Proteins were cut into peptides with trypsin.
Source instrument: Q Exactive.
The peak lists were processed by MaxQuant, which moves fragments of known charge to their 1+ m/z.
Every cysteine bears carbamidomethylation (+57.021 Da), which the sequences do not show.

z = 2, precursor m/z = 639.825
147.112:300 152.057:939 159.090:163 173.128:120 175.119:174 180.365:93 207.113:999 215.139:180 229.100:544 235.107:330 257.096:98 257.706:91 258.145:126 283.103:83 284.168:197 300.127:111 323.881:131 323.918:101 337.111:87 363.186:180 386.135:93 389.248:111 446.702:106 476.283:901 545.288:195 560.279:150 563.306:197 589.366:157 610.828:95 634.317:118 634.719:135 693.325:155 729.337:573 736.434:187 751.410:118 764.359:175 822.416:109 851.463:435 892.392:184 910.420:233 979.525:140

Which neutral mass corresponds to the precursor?
Applying (m/z − 1.00728) × 2 yields 1277.635 Da.

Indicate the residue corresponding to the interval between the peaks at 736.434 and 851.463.
The gap amounts to 115.029; the matching residue is aspartate (D) at residue mass 115.027.

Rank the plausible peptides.
GNQQDFISLTR, probability 0.99

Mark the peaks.
175.119 y1, 283.103 b3-NH3, 300.127 b3, 389.248 y3, 476.283 y4, 545.288 y9-H2O++, 589.366 y5, 736.434 y6, 851.463 y7, 979.525 y8